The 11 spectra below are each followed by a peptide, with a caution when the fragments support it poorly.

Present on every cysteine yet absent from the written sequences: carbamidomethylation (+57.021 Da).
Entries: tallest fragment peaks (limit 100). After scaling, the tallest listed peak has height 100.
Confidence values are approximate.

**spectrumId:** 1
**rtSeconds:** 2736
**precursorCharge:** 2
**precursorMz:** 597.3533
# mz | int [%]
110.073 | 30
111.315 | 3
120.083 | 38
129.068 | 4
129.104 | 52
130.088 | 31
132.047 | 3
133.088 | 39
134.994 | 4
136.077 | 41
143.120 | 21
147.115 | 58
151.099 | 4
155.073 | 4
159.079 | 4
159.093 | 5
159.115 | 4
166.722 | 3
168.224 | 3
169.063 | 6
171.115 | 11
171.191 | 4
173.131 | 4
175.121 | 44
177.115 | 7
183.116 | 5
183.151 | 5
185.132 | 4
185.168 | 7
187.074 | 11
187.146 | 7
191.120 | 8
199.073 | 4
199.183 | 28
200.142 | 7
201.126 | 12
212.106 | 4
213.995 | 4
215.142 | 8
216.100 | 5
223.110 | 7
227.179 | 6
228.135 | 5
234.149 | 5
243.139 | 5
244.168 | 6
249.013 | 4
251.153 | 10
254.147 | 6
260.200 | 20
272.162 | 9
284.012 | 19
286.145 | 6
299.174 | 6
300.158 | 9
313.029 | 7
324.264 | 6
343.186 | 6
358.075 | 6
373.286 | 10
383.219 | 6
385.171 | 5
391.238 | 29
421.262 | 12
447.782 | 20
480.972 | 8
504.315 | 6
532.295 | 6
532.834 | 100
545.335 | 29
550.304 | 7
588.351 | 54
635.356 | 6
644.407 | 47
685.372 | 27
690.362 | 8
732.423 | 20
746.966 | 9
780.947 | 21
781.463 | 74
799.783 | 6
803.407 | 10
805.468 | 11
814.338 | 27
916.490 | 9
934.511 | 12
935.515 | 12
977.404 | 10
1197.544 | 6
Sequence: Q(deam)GLLHVGDIIK (0.99)
Chemical formula: C54H92N14O16; Bond coverage: 9 of 10; Residues whose order the peaks leave open: G7-D8
Peak labels:
y1 147.12
y2 260.20
y3 373.29
y5 545.34
y6 644.41
y7 781.46
y7 2+ 391.24
y8 2+ 447.78
y9 2+ 504.32
y10 2+ 532.83
b2 187.07
b3 300.16
b5 550.30
b9 934.51
y1-H2O 129.10
y1-NH3 130.09
b2-H2O 169.06
b5-H2O 532.30
b8-H2O 803.41
b9-H2O 916.49
a2 159.08
a3 272.16
precursor-H2O 2+ 588.35
int. GL-CO 143.12
int. GL 171.12
int. LL-CO 199.18
int. LL 227.18
int. LH 251.15
int. GDI 286.15
int. GLLH 421.26
immonium H 110.07
b9 13C 935.52

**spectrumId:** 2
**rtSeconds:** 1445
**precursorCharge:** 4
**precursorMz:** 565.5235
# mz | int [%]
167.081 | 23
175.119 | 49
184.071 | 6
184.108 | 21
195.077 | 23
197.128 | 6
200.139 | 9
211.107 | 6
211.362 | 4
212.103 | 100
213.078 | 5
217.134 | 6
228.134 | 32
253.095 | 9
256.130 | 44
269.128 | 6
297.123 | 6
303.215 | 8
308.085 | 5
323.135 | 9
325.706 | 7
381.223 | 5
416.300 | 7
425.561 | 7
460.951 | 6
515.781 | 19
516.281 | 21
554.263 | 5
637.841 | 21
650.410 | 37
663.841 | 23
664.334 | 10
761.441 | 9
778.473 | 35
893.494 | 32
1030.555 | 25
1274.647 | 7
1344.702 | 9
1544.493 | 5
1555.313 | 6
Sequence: (ac)-TQPNLDNCPFHDQPHLKR (0.90)
Chemical formula: C97H147N31O30S; Bond coverage: 8 of 17; From protein: Cystatin-C (CST3, P01034); Location: 102-119; Residues whose order the peaks leave open: T1-C8, P9-F10, P14-H15
Peak labels:
y1 175.12
y2 303.22
y3 416.30
y5 650.41
y5 2+ 325.71
y6 778.47
y7 893.49
y8 1030.56
y8 2+ 515.78
y10 2+ 637.84
y10 3+ 425.56
y3-NH3 2+ 200.14
y6-NH3 761.44
y6-NH3 2+ 381.22
int. PN-CO 184.11
int. PN 212.10
int. NL 228.13
int. HD 253.10
y8 2+ 13C 516.28

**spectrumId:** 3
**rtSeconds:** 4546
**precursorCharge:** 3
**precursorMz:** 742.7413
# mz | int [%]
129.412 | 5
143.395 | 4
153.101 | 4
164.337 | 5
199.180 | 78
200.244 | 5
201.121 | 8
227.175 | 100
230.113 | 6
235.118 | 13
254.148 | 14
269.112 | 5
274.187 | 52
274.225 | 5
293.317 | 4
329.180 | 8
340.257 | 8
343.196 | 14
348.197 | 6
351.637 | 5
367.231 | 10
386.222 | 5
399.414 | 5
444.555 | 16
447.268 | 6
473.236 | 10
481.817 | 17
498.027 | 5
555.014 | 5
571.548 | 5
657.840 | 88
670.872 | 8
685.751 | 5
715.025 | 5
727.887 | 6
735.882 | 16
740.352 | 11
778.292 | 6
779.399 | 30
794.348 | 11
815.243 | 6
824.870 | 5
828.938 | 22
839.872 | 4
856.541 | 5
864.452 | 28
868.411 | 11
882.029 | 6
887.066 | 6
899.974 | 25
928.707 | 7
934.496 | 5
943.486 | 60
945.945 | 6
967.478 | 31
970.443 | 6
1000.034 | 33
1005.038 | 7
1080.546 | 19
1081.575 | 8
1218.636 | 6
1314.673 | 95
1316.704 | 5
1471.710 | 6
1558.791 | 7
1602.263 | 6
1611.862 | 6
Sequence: LLLSAAVSGVPHIVQTSYDVR isolated at M+1 (0.90)
Chemical formula: C100H165N27O30; Bond coverage: 13 of 20; From protein: Oviduct-specific glycoprotein (OVGP1, Q12889); Location: 179-199; Residues whose order the peaks leave open: G9-V10, P11-H12, T16-D19, V20-R21
Peak labels:
y2 274.19
y6 740.35
y7 868.41
y8 967.48
y9 1080.55
y11 1314.67
y11 2+ 657.84
y13 2+ 735.88
y14 2+ 779.40
y15 2+ 828.94
y16 2+ 864.45
y17 2+ 899.97
y18 2+ 943.49
y19 2+ 1000.03
b2 227.18
b3 340.26
y18-H2O 2+ 934.50
a2 199.18
int. LS 201.12
int. QT 230.11
int. PH 235.12
int. GVP 254.15
int. VQT 329.18
int. LSAA 343.20
int. VPHI 447.27

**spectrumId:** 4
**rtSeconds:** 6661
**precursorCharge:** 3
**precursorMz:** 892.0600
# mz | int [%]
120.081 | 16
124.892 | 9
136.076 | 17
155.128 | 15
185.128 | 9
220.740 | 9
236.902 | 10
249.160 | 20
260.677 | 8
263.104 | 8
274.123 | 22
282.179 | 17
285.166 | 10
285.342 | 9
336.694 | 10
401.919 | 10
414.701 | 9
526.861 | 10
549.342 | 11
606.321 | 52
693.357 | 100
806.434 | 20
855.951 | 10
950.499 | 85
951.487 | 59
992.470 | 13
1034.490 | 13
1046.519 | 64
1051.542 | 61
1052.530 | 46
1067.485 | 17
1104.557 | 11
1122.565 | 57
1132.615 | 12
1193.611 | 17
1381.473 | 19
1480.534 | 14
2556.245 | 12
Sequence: LCGDDHFCNFDVAATGSLSTGTATR isolated at M+1 (0.85)
Chemical formula: C110H169N33O41S2; Bond coverage: 9 of 24; From protein: Sushi domain-containing protein 2 (SUSD2, Q9UGT4); Location: 682-706; Residues whose order the peaks leave open: L1-C2, G3-D11, G16-S17, T20-R25
Peak labels:
y6 606.32
y7 693.36
y8 806.43
y10 950.50
y11 1051.54
y12 1122.57
y13 1193.61
b2 274.12
b11 1381.47
b12 1480.53
y12-H2O 1104.56
int. FD 263.10
immonium F 120.08

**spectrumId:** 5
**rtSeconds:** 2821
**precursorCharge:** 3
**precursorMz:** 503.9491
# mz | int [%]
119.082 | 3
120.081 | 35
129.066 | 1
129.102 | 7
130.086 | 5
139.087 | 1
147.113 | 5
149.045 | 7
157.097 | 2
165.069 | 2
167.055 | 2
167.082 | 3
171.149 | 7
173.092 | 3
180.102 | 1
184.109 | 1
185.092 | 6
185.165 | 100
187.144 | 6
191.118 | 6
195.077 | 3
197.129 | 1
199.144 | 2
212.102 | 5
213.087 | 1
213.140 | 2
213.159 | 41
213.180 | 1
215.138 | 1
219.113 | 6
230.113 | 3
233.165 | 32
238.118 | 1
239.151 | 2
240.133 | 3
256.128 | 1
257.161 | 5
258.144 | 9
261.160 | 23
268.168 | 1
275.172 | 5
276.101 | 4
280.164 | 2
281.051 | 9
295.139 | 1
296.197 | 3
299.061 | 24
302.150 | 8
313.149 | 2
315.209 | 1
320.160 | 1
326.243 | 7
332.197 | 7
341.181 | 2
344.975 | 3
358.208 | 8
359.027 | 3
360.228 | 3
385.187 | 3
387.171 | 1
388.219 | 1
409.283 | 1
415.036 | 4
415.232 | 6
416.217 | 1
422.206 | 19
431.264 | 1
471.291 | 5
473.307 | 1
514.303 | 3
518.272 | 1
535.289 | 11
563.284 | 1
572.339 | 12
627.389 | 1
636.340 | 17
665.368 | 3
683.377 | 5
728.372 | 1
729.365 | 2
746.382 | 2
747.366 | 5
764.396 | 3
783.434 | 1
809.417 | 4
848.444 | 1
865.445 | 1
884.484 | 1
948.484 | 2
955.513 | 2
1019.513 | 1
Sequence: LVLFATTQTIM(ox)QK (0.99)
Chemical formula: C68H116N16O20S; Bond coverage: 10 of 12; From protein: DNA repair protein XRCC2 (XRCC2, O43543); Location: 189-201; Residues whose order the peaks leave open: L1-V2, A5-T6
Peak labels:
y1 147.11
y2 275.17
y3 422.21
y4 535.29
y5 636.34
y6 764.40
y7 865.45
b2 213.16
b3 326.24
b4 473.31
y1-H2O 129.10
y1-NH3 130.09
y2-H2O 257.16
y2-NH3 258.14
y3-CH4SO 358.21
y4-CH4SO 471.29
y5-CH4SO 572.34
y6-H2O 746.38
y6-NH3 747.37
y8-H2O 948.48
y9-H2O 1019.51
b6-H2O 627.39
a2 185.17
int. AT 173.09
int. TI-CO 187.14
int. FA-CO 191.12
int. TI-H2O 197.13
int. TQ-H2O 212.10
int. TI 215.14
int. FA 219.11
int. TQ 230.11
int. LF-CO 233.17
int. LF 261.16
int. M(ox)Q 276.10
int. FAT-H2O 302.15
int. FAT 320.16
int. LFA 332.20
int. VLF 360.23
int. VLFA 431.26
immonium F 120.08

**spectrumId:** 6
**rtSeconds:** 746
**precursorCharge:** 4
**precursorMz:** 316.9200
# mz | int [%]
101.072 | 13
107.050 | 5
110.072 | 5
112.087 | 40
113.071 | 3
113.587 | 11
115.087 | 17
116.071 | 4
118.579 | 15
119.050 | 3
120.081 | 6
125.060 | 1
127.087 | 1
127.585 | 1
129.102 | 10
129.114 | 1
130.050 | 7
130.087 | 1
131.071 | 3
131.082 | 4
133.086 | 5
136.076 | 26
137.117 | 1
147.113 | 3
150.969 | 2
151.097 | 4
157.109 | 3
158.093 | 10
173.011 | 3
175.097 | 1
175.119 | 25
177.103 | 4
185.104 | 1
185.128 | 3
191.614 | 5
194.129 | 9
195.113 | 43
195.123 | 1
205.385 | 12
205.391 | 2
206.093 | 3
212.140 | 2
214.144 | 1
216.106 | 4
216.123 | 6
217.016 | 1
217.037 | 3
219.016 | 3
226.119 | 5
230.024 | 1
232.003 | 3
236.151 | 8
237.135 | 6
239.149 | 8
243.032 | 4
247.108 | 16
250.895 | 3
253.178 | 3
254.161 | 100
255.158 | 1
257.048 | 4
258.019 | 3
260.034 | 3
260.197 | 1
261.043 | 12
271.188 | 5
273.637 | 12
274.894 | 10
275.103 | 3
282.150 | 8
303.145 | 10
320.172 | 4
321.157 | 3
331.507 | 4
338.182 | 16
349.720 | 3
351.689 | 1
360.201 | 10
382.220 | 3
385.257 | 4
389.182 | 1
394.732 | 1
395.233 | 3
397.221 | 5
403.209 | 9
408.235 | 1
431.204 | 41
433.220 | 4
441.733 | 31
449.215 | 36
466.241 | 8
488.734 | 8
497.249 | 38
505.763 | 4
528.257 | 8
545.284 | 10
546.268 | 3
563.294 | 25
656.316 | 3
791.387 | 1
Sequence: RPQYRPQYR isolated at M+1 (0.55) / RPQ(deam)YRPQYR (0.35)
The extra dalton could be deamidation or an isotope peak.
From protein: Y-box-binding protein 3 (YBX3, P16989); Location: 225-233
Peak labels for the leading candidate:
y1 175.12
y2 338.18
y3 466.24
y4 563.29
y4 2+ 282.15
y5 2+ 360.20
y6 2+ 441.73
y7 2+ 505.76
b2 254.16
b2 2+ 127.59
b3 382.22
b3 2+ 191.61
b4 545.28
y1-H2O 157.11
y1-NH3 158.09
y2-H2O 320.17
y2-NH3 321.16
y3-NH3 449.22
y4-NH3 546.27
y4-NH3 2+ 273.64
y5-NH3 2+ 351.69
y6-NH3 2+ 433.22
y7-NH3 2+ 497.25
b2-H2O 236.15
b2-NH3 237.14
b2-H2O 2+ 118.58
b4-NH3 528.26
a1 129.11
int. PQ 226.12
int. PQY 389.18
immonium Q 101.07
immonium R-NH3 112.09
immonium Y 136.08

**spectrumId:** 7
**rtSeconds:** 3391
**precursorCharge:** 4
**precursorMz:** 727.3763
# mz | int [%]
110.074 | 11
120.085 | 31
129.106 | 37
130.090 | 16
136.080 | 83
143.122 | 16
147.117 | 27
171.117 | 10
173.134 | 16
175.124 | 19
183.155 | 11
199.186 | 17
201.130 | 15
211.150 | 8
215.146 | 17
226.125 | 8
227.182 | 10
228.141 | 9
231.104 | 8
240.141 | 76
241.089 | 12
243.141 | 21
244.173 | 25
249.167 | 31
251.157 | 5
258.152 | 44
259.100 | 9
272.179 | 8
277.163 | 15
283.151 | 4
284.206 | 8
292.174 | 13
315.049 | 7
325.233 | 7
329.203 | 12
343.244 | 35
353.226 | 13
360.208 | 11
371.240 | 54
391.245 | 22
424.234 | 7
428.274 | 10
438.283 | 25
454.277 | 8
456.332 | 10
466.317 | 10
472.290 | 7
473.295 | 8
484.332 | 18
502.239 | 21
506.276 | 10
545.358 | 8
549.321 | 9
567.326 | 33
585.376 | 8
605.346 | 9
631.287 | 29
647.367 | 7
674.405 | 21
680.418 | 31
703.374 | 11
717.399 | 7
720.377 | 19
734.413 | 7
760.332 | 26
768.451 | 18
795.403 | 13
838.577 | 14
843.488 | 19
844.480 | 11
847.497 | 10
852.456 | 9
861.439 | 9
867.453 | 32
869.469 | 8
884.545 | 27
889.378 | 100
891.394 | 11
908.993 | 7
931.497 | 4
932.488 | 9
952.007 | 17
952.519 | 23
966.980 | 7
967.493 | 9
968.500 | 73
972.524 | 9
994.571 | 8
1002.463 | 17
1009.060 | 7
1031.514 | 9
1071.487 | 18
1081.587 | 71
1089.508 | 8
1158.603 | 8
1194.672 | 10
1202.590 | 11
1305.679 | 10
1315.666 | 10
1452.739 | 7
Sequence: (ac)-GEGLPNFDNNNIKGSLIITFDVDFPK (0.50) / GEGLPNFDNNNIKGSLIITFDVDFPK(ac) (0.10)
The peaks do not settle the modification site.
Peak labels for the leading candidate:
y13-H2O 2+ 717.40
y17-H2O 2+ 952.01
y17-NH3 2+ 952.52
y18-H2O 2+ 1009.06

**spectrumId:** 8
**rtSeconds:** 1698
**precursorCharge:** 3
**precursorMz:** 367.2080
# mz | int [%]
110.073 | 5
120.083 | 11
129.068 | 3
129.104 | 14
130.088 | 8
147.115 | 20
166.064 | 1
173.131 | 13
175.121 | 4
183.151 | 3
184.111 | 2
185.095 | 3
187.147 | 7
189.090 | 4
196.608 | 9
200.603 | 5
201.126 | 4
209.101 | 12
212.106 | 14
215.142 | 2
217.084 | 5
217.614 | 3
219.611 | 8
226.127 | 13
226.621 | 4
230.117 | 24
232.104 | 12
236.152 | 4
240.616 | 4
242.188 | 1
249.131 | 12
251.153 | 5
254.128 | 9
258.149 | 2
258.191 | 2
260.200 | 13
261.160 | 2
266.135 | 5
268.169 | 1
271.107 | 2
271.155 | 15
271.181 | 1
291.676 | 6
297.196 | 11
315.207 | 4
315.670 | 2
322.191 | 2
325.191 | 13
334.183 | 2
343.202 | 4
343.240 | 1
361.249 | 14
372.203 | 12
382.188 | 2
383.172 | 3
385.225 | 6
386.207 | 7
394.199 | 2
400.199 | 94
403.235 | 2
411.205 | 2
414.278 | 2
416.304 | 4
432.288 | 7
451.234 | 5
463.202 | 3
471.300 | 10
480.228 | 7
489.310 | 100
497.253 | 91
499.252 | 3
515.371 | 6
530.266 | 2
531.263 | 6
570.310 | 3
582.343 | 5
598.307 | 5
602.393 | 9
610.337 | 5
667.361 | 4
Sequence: NREPLGATIK isolated at M+1 (0.90)
Chemical formula: C47H83N15O15; Bond coverage: 8 of 9; From protein: MAGUK p55 subfamily member 7 (MPP7, Q5T2T1); Location: 145-154; Residues whose order the peaks leave open: N1-R2
Peak labels:
y1 147.12
y2 260.20
y3 361.25
y4 432.29
y5 489.31
y6 602.39
b2 271.16
b3 400.20
b3 2+ 200.60
b4 497.25
b4 2+ 249.13
b5 610.34
b6 667.36
b6 2+ 334.18
y1-H2O 129.10
y1-NH3 130.09
y2-H2O 242.19
y3-H2O 343.24
y4-H2O 414.28
y5-H2O 471.30
y5-H2O 2+ 236.15
b2-NH3 254.13
b3-H2O 382.19
b3-NH3 383.17
b4-NH3 480.23
b4-NH3 2+ 240.62
a3 372.20
a5 582.34
int. GA 129.07
int. TI-CO 187.15
int. GAT-H2O 212.11
int. TI 215.14
int. GAT 230.12
int. PLG 268.17
int. LGAT 343.20

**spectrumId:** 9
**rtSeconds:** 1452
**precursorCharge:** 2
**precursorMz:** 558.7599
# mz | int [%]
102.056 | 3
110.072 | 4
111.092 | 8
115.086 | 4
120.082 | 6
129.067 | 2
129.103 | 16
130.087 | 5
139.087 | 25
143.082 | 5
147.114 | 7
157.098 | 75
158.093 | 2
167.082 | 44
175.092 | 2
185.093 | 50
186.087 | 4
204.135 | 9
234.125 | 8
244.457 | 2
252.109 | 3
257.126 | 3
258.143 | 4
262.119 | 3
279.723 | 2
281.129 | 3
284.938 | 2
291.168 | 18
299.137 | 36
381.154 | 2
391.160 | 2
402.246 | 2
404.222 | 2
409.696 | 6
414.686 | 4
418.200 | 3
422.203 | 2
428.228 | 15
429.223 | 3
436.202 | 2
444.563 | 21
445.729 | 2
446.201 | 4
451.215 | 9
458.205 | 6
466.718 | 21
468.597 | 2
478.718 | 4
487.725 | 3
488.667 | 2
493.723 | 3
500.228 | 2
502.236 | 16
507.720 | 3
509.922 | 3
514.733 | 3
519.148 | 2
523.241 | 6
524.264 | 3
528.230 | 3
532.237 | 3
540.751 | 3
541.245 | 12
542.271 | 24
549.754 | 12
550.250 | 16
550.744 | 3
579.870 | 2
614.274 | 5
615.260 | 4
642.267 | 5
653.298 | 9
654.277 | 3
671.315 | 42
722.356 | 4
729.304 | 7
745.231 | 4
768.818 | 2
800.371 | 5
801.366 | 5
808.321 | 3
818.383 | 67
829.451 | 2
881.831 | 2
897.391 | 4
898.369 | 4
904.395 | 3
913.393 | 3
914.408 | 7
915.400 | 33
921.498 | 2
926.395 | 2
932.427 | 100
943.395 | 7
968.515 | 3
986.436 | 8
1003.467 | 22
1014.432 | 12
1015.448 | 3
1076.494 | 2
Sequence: (ac)-AANFENHSGK (0.99)
Chemical formula: C47H69N15O17; Bond coverage: 9 of 9; From protein: Vinculin (VCL, P18206); Location: 630-639; Residues whose order the peaks leave open: none
Peak labels:
y1 147.11
y2 204.14
y3 291.17
y4 428.23
y5 542.27
y6 671.32
y7 818.38
y7 2+ 409.70
y8 932.43
y8 2+ 466.72
y9 1003.47
y9 2+ 502.24
b2 185.09
b3 299.14
b4 446.20
b8 913.39
y1-H2O 129.10
y1-NH3 130.09
y5-H2O 524.26
y6-H2O 653.30
y7-H2O 800.37
y8-NH3 915.40
y8-NH3 2+ 458.21
y9-NH3 986.44
y9-NH3 2+ 493.72
b2-H2O 167.08
b3-H2O 281.13
a2 157.10
precursor-H2O 2+ 549.75
precursor-NH3 2+ 550.25
int. AN-CO 158.09
int. AN 186.09
int. NF-CO 234.13
int. NH 252.11
int. NF 262.12
int. ENH 381.15
immonium E 102.06
immonium H 110.07
immonium F 120.08

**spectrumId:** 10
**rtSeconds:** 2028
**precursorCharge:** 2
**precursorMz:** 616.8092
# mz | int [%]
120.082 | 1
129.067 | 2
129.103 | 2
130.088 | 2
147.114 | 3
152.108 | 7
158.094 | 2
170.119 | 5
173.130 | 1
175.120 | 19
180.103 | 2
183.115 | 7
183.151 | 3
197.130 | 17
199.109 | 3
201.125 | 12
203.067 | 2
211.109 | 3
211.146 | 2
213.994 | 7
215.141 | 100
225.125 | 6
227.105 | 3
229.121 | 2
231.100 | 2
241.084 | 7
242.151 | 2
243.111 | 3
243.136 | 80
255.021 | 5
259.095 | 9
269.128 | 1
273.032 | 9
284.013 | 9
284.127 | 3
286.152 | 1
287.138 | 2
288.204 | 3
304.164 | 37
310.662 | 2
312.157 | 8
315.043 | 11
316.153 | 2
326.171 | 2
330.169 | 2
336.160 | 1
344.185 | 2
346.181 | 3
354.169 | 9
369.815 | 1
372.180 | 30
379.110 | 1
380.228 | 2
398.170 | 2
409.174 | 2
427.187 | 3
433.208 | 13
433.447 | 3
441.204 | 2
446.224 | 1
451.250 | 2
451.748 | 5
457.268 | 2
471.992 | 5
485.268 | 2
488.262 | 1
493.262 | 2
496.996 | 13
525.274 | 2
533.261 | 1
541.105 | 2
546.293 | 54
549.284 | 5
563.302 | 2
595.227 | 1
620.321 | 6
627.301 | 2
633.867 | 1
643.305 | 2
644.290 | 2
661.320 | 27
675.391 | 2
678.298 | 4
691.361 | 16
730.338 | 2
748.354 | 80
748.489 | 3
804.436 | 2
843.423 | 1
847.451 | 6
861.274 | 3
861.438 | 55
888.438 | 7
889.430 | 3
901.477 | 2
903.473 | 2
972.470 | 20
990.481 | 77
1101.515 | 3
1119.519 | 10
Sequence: LQ(deam)ELSDLEER (0.99)
Chemical formula: C51H85N13O22; Bond coverage: 9 of 9; From protein: RAD52 motif-containing protein 1 (RDM1, Q8NG50); Location: 134-143; Residues whose order the peaks leave open: none
Peak labels:
y1 175.12
y2 304.16
y3 433.21
y4 546.29
y5 661.32
y6 748.35
y7 861.44
y8 990.48
y9 1119.52
b2 243.14
b3 372.18
b4 485.27
y1-NH3 158.09
y2-H2O 286.15
y2-NH3 287.14
y5-H2O 643.31
y5-NH3 644.29
y6-H2O 730.34
y7-H2O 843.42
y8-H2O 972.47
y9-H2O 1101.52
b2-H2O 225.13
b3-H2O 354.17
a2 215.14
a3 344.19
a4 457.27
int. LS-CO 173.13
int. LS-H2O 183.12
int. LS 201.13
int. SD 203.07
int. DL 229.12
int. Q(deam)E-CO 231.10
int. Q(deam)E-H2O 241.08
int. Q(deam)E 259.10
int. ELS-H2O 312.16
int. LSD 316.15
int. ELS 330.17

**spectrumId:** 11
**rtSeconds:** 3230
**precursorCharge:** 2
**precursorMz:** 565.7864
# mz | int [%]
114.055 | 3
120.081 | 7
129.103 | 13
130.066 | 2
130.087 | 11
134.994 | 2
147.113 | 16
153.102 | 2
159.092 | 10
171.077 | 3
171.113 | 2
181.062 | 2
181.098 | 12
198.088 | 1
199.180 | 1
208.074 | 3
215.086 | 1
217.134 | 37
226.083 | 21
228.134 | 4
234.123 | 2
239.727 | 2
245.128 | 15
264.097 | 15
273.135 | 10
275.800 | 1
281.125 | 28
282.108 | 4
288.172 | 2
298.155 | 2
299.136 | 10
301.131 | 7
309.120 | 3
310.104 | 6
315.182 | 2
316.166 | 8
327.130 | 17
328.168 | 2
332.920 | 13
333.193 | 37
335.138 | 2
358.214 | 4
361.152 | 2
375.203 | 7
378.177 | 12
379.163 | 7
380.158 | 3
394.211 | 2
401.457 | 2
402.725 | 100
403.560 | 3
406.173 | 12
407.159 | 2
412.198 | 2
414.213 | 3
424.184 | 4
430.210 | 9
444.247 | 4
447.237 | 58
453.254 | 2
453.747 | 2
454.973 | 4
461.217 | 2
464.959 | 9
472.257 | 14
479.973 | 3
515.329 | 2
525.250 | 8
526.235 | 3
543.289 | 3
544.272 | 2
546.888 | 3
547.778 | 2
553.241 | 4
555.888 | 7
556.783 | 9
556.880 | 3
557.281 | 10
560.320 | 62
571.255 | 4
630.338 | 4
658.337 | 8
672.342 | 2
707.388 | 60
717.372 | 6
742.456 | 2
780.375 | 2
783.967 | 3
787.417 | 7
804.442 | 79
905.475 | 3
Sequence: (pyro)-QNTPFLNWK (0.99)
Chemical formula: C54H75N13O14; Bond coverage: 7 of 8; From protein: Dermokine (DMKN, Q6E0U4); Location: 401-409; Residues whose order the peaks leave open: Q1-N2
Peak labels:
y1 147.11
y2 333.19
y3 447.24
y4 560.32
y5 707.39
y6 804.44
y6 2+ 402.73
y7 2+ 453.25
b2 226.08
b3 327.13
b4 424.18
b5 571.26
y1-H2O 129.10
y1-NH3 130.09
y2-H2O 315.18
y2-NH3 316.17
y3-NH3 430.21
y4-NH3 543.29
y6-NH3 787.42
y6-NH3 2+ 394.21
y7-H2O 2+ 444.25
b2-H2O 208.07
b3-H2O 309.12
b3-NH3 310.10
b4-H2O 406.17
b4-NH3 407.16
b5-H2O 553.24
b7-H2O 780.38
a2 198.09
a3 299.14
precursor-H2O 2+ 556.78
int. PF-CO 217.13
int. LN 228.13
int. PF 245.13
int. NW-CO 273.14
int. NW 301.13
int. PFL 358.21
int. FLN 375.20
int. LNW 414.21
int. PFLN 472.26
int. PFLNW 658.34
immonium F 120.08
immonium W 159.09
precursor-H2O 2+ 13C 557.28

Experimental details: The sample under study is from Homo sapiens. enzyme=trypsin. Dissociation method: HCD.